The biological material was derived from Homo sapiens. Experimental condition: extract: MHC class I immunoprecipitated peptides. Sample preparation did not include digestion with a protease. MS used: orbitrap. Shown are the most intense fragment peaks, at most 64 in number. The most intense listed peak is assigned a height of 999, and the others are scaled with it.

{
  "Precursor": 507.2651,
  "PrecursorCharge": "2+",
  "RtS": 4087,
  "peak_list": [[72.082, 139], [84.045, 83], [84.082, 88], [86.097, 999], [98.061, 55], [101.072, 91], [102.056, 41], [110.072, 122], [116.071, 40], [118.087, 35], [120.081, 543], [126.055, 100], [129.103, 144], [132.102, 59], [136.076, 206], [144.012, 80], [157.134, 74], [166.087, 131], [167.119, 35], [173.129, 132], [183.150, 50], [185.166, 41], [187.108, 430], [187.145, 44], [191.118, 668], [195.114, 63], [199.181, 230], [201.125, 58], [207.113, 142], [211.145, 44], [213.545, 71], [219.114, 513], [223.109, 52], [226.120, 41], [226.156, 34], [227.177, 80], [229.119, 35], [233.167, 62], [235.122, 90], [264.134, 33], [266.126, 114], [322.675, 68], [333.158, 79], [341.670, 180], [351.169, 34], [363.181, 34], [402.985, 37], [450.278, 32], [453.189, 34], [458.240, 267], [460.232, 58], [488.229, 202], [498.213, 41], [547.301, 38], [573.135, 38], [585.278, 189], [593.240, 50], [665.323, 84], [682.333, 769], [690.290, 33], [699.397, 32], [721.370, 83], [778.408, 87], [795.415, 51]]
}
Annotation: {"166.09": "y1 +F", "223.11": "y2 +G", "351.17": "y3 +Q", "488.23": "y4 +H", "585.28": "y5 +P", "682.33": "y6 +P", "341.67": "y6(2+)", "795.42": "y7 +L", "219.11": "b2 +AF", "333.16": "y6-NH3(2+)", "191.12": "a2", "167.12": "PP-CO internal", "183.15": "LP-CO internal", "195.11": "PP internal", "211.15": "LP internal", "235.12": "PH internal", "266.13": "HQ internal", "363.18": "PHQ internal", "460.23": "PPHQ internal", "84.05": "imm. Q-NH3", "86.10": "imm. L/I", "101.07": "imm. Q", "110.07": "imm. H", "120.08": "imm. F"}
Leading candidate: AFLPPHQGF
How sure: 99%
Monoisotopic mass: 1012.5131 Da
Error: +2.6 ppm
Matched intensity: 60%
Backbone bonds with an ion: 7 of 8
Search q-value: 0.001
Taxon: Homo sapiens
Measured neutral mass: 1012.516 Da
Order not fixed by the main ion series: A1-F2